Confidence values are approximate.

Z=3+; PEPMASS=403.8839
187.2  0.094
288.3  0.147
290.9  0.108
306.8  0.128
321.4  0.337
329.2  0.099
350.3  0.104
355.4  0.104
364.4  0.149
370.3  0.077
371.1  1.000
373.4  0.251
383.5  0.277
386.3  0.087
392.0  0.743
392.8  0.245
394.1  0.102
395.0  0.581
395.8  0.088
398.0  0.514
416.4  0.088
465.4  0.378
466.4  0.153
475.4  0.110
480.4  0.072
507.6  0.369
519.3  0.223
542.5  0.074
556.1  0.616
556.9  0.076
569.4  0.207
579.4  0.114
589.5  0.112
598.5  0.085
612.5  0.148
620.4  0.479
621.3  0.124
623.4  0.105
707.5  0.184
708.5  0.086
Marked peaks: 465.4: y5, 612.5: y6, 306.8: y6++, 350.3: y7++, 598.5: b6, 373.4: b7++, 475.4: b9++, 187.2: y2-NH3, 290.9: b6-H2O++, 364.4: b7-H2O++, 398.0: precursor-H2O+++, 466.4: y5 13C
ID: RPVGTSFGFGGK
Certainty: 90%
Molecular formula: C55H84N16O15
Theoretical neutral mass: 1208.6302 Da
Measured neutral mass: 1208.630 Da
Residues whose order the peaks leave open: R1-T5, G8-F9, G10-K12

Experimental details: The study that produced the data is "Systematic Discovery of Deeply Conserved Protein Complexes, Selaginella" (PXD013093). Sample source (organism): Selaginella moellendorffii. Co-fractionation mass spectrometry of a native protein extract from the spike moss Selaginella moellendorffii to discover conserved protein complexes. One extract from green tissue was separated by size exclusion chromatography and by a triple-column ion exchange series, and each fraction was analysed by LC-MS/MS. Enzyme used for proteolysis: trypsin. Spectra from Orbitrap Fusion Lumos. Fragment m/z values are accurate only to about 0.5.